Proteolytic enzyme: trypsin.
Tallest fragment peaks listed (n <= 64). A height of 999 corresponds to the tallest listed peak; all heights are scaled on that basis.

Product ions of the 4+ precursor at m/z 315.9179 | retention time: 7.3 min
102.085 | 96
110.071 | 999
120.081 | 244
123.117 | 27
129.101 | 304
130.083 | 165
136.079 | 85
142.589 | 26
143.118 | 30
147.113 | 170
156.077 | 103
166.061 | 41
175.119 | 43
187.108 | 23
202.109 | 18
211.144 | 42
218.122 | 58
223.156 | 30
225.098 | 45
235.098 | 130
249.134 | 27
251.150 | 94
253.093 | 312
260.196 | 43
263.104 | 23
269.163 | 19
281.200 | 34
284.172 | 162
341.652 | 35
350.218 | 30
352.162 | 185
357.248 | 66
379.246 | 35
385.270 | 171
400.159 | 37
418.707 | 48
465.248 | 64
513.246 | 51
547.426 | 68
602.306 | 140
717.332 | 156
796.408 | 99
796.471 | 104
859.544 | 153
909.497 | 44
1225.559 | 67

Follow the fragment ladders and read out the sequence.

The precursor appears at m/z 315.9179 with charge 4+; its neutral mass is 1259.642 Da.

Start at 19.018 (water plus a proton) and follow the y series from the C-terminus:
y1 147.113: +128.095 = K
y2 284.172: +137.059 = H
y? 796.408: +512.236 = unidentified residues
y? 909.497: +113.089 = L/I
Intact peptide (MH+) less the final y ion: 351.15 = unidentified residues

b series read N-terminus first; origin at a proton (1.007):
b2 253.093: +252.086 = possibly D + H (order not shown)
b3 352.162: +99.069 = V
b4 465.248: +113.086 = L/I
b5 602.306: +137.058 = H
b6 717.332: +115.026 = D

Given the precursor mass, the b ion at 717.332 and the y ion at 284.172 break bonds that are 260.15 apart: possibly F + L/I (order not shown)

From these steps alone: [252.086 Da]VLHD[260.15 Da]HK. Leu and Ile weigh the same, so both are written L.

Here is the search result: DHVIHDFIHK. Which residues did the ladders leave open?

252.086: DH, 252.086 by calculation
260.15: FI, 260.152 by calculation
Calculated mass 1259.641 Da; observed 1259.642 Da.

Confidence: 0.99
Annotated peaks:
ion	m/z
y1	147.113
y2	284.172
y2++	142.589
y6	796.408
y7	909.497
b2	253.093
b3	352.162
b4	465.248
b5	602.306
b6	717.332
y1-H2O	129.101
y3-H2O	379.246
a2	225.098
int. IH-CO	223.156
int. IH	251.150
int. DF	263.104
int. HVI	350.218
int. HDF	400.159
int. IHDF	513.246
imm. H	110.071
imm. F	120.081